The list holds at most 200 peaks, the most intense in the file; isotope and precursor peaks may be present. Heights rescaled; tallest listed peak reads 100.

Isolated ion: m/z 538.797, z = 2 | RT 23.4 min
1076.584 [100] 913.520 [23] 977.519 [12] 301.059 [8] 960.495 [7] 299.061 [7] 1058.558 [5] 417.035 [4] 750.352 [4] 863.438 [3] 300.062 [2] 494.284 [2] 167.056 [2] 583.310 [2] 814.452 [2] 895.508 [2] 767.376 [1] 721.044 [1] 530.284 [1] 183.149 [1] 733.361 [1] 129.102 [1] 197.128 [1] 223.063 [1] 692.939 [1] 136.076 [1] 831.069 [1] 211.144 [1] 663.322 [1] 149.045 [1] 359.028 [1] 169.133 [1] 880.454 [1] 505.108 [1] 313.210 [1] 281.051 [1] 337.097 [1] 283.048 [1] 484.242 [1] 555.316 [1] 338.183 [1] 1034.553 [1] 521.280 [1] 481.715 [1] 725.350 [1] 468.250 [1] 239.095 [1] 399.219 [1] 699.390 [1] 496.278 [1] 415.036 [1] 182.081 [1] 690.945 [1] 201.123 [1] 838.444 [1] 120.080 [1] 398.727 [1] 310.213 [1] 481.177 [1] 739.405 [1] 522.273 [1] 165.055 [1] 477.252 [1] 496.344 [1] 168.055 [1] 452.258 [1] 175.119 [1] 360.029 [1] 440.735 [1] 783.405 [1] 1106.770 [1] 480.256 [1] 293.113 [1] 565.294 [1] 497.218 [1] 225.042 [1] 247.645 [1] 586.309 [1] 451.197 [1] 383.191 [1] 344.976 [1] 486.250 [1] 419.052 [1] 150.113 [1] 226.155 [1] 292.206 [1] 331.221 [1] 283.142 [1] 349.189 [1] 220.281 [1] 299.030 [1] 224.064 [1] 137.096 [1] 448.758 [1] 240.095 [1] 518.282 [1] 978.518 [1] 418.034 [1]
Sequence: VPLSGERRY, confident, 99%
Chemical formula: C47H77N15O14
Backbone bonds with an ion: 6 of 8
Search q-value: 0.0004
Protein match: Poly(A) RNA polymerase GLD2 (TENT2, Q6PIY7)
Location: 107-115
Observed mass: 1075.579 Da
Residues the ladder does not order: S4-E6
Annotation: y1 at 182.08, y2 at 338.18, y3 at 494.28, y6 at 767.38, y7 at 880.45, y7++ at 440.74, y8 at 977.52, b2 at 197.13, b3 at 310.21, b6 at 583.31, b7 at 739.41, b8 at 895.51, y3-NH3 at 477.25, y5-NH3 at 663.32, y6-NH3 at 750.35, y7-NH3 at 863.44, y8-NH3 at 960.50, y8-H2O++ at 480.26, b3-H2O at 292.21, b6-H2O at 565.29, a2 at 169.13, a6 at 555.32, precursor-NH3++ at 530.28, precursor at 1076.58, imm(Y) at 136.08, y8 isotope at 978.52

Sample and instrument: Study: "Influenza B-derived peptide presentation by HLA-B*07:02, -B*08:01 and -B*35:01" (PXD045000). Sample from Homo sapiens. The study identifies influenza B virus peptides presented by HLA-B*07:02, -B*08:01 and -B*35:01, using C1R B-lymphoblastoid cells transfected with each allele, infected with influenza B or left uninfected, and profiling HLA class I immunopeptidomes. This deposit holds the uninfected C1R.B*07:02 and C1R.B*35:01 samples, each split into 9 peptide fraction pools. Sample details: strain: C1R.B*35:01; material: B-lymphoblastoid cells; genotype: transfected with HLA-B*35:01; treatment: uninfected; extract: HLA class I peptides immunopurified with W6/32 antibody; fraction: pool 9. No protease was added before measurement. The peptides were measured on Q Exactive.